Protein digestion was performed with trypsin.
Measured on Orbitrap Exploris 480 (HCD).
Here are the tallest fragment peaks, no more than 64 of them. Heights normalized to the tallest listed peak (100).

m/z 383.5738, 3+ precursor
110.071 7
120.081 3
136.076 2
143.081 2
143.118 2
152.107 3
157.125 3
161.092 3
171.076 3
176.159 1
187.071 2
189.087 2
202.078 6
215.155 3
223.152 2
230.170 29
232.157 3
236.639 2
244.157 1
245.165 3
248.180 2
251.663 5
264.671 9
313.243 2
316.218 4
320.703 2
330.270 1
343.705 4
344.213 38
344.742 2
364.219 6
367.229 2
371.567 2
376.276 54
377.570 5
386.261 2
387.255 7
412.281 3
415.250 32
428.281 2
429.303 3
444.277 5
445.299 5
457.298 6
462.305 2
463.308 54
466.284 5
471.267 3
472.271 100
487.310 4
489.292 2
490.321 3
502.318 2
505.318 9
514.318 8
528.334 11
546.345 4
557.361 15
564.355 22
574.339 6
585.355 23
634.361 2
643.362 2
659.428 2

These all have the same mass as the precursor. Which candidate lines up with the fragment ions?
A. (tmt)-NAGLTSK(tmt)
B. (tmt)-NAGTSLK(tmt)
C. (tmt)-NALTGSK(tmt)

The answer is (tmt)-NAGLTSK(tmt), option A.

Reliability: confident
Peaks accounted for: 472.271 (b3) | 376.276 (y1) | 463.308 (y2) | 344.213 (b1) | 415.250 (b2) | 230.170 (tag ion) | 585.355 (b4) | 564.355 (y3) | 557.361 (a4) | 387.255 (a2) | 444.277 (a3) | 445.299 (y2-H2O) | 377.570 (prec-H2O+++) | 316.218 (a1) | 546.345 (y3-H2O) | 161.092 (int. TS-CO) | 171.076 (int. TS-H2O) | 232.157 (y2++) | 659.428 (y4-H2O) | 223.152 (y2-H2O++) | 189.087 (int. TS)